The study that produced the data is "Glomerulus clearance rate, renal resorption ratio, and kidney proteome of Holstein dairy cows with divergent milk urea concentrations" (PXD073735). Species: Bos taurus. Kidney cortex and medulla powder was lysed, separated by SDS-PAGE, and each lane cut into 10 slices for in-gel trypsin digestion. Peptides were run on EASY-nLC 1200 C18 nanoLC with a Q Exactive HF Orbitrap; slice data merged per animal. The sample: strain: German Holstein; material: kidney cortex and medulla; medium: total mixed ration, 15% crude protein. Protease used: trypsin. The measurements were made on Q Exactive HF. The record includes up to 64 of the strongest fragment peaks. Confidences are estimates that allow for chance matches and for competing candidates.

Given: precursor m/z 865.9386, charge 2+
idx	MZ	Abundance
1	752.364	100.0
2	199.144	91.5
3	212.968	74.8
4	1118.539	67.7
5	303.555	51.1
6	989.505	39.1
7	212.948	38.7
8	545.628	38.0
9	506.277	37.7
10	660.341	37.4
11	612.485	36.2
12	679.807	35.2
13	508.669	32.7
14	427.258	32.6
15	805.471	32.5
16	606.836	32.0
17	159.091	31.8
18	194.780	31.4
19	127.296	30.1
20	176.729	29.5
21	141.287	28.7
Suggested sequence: VVVEWELTDDKNQR (confidence 90%)
Mods: none; Precursor mass error: -0.5 ppm; Backbone bonds with an ion: 5 of 13; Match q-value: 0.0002; Observed mass: 1729.863 Da; Residues whose order the peaks leave open: V3-E4, L7-D9, D10-R14
Assigned peaks:
199.14 → b2
1118.54 → y9
989.51 → y8
660.34 → y5
427.26 → b4
159.09 → imm. W